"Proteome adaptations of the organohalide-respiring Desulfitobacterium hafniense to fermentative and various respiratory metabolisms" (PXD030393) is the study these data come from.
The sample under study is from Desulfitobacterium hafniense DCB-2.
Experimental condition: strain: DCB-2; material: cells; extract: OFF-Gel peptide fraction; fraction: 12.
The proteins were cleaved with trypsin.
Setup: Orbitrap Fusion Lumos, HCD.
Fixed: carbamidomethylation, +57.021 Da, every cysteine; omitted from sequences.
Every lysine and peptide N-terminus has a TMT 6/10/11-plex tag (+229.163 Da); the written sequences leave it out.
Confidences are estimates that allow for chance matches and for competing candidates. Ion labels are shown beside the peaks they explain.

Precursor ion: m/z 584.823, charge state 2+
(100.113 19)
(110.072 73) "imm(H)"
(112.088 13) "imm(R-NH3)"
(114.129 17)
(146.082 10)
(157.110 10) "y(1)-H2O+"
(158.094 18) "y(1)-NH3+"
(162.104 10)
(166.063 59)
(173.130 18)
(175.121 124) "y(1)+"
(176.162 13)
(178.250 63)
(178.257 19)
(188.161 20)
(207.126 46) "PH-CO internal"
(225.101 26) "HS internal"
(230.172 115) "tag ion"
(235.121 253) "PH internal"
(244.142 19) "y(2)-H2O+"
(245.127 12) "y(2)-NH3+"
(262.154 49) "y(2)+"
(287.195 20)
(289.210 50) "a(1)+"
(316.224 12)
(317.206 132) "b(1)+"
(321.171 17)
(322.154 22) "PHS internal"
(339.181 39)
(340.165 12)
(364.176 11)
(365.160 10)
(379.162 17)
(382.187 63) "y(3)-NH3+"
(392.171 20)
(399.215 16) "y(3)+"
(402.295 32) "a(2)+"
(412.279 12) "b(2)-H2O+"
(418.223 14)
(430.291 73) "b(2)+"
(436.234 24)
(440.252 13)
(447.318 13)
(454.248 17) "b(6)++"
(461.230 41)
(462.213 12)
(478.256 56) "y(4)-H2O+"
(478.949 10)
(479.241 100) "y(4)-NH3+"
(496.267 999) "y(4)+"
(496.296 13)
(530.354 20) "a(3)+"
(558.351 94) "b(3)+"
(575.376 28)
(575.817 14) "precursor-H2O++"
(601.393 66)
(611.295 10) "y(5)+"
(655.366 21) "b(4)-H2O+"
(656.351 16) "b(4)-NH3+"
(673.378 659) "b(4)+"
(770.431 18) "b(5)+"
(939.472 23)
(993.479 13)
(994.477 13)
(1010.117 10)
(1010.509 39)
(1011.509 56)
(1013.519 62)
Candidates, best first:
  SLQDPHSR: near certain
Matched intensity: 79%
Cleavages seen: 7 of 7
Precursor neutral mass: 1167.631 Da
Peptide ends: one end was not made by the enzyme
Residues the ladder does not order: none